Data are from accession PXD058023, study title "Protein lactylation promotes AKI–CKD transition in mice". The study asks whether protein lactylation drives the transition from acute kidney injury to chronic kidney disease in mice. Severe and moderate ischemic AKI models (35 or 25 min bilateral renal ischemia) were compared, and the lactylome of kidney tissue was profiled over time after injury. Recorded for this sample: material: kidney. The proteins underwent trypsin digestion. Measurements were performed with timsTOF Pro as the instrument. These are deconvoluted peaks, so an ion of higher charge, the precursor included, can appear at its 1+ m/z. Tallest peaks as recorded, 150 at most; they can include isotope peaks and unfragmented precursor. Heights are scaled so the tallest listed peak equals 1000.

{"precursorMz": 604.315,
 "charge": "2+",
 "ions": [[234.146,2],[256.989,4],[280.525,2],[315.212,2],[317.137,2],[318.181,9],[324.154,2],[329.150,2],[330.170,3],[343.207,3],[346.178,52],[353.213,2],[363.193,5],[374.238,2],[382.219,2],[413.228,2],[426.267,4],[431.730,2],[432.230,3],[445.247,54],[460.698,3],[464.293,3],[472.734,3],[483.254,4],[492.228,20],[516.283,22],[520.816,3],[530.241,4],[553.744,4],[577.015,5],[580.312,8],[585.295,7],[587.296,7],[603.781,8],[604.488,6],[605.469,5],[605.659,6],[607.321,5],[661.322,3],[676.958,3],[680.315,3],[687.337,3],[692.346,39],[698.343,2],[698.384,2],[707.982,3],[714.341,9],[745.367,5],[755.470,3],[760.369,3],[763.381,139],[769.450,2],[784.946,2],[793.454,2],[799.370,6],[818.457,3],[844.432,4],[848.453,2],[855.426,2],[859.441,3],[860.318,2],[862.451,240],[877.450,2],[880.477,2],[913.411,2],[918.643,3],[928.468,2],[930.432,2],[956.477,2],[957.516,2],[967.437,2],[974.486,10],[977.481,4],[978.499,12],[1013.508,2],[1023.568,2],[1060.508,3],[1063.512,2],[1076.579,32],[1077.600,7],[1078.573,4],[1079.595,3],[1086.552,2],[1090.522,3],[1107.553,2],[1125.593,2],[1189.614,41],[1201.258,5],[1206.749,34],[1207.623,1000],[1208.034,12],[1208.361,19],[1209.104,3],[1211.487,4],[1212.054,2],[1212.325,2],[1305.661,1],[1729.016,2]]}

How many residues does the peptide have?
Residues: 10.

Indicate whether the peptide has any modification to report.
Yes - hydroxyisobutyrylation on K2.

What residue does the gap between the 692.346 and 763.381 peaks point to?
Peak-to-peak difference 71.035; matches alanine (A), residue mass 71.037.

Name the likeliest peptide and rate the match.
1. MK(hib)VASLEESK [probable]

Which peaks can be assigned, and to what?
234.146 -> y2; 492.228 -> y4; 692.346 -> y6; 763.381 -> y7; 862.451 -> y8; 431.730 -> y8++; 1076.579 -> y9; 346.178 -> b2; 445.247 -> b3; 516.283 -> b4; 974.486 -> b8; 587.296 -> y5-H2O; 745.367 -> y7-H2O; 844.432 -> y8-H2O; 329.150 -> b2-NH3; 698.384 -> b6-H2O; 956.477 -> b8-H2O; 318.181 -> a2; 1207.623 -> precursor

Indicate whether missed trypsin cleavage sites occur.
None.